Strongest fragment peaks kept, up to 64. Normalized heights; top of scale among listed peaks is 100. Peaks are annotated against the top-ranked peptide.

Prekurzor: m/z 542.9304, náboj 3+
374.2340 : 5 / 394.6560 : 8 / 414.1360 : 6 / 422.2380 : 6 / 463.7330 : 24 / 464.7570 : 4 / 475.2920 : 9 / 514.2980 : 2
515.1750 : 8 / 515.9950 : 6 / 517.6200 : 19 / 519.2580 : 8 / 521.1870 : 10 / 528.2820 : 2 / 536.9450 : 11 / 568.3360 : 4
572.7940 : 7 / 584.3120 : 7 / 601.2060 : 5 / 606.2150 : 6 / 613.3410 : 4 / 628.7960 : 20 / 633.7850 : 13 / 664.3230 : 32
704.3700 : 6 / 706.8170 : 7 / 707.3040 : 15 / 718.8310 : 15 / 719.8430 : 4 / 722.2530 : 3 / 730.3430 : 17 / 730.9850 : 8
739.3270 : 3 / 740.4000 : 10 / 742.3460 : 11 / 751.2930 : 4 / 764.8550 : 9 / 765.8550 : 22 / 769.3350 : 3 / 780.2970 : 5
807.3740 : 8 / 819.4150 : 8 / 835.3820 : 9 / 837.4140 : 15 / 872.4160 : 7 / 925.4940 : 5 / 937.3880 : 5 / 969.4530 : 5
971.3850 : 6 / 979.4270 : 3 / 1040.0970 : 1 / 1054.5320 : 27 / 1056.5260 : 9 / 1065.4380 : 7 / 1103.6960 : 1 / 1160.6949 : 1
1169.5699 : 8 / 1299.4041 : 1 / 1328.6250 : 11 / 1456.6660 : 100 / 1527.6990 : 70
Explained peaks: y3 +LNK 374.2340 | y4 +T 475.2920 | y6 +QH 740.4000 | y8 +AN 925.4940 | y9 +E 1054.5320 | y10 +D 1169.5699 | y11^2 +S 628.7960 | y12^2 +A 664.3230 | y13 +E 1456.6660 | y14 +A 1527.6990 | y7-17 837.4140 | y9-17^2 519.2580 | y13-18^2 719.8430
Likeliest peptide: VAEASDEANQHTLNK (99%)
Modifications: none | Precursor error: +3.0 ppm | Share of listed intensity explained: 46% | Bonds covered: 10 of 14 | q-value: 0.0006 | Precursor neutral mass: 1625.769 Da

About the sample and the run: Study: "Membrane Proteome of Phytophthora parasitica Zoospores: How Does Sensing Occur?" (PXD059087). Taxonomy: Phytophthora nicotianae. Experimental condition: material: zoospore cell body membrane fraction; time: zoospore stage; medium: V8 liquid medium, then 2% water agar for 7 days, zoospores released in water; extract: membrane-enriched (Mem-PER), SDS-PAGE gel band in-gel tryptic digest. Peptides were produced with trypsin as the protease. Mass spectrometer used: timsTOF Pro.